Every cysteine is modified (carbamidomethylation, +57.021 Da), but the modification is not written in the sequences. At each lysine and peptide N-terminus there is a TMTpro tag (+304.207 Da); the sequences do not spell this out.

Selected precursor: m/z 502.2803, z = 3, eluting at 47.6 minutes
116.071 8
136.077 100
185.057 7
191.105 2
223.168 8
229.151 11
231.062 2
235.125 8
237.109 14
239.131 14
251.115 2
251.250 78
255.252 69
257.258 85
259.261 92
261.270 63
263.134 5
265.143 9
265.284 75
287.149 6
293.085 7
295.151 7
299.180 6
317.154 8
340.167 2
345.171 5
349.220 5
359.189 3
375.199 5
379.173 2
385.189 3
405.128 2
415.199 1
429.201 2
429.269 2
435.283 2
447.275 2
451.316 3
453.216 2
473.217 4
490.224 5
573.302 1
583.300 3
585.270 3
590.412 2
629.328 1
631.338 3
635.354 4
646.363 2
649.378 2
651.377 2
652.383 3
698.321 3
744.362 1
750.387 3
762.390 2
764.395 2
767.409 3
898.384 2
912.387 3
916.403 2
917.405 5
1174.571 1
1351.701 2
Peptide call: YDDAERK (75%)
Precursor neutral mass: 1503.819 Da
What each peak is:
  136.08 immonium Y
  451.32 y1
  583.30 b2
  698.32 b3

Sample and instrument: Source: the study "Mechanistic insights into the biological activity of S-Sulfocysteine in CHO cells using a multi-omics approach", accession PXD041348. Sampled organism(s): Cricetulus griseus. Recorded for this sample: run type: fraction series; strain: CHO-K1 GS; material: cells; extract: tryptic peptides, high pH reversed-phase fraction; fraction: fraction 1. The digesting enzyme was trypsin. Instrument for these spectra: timsTOF Pro.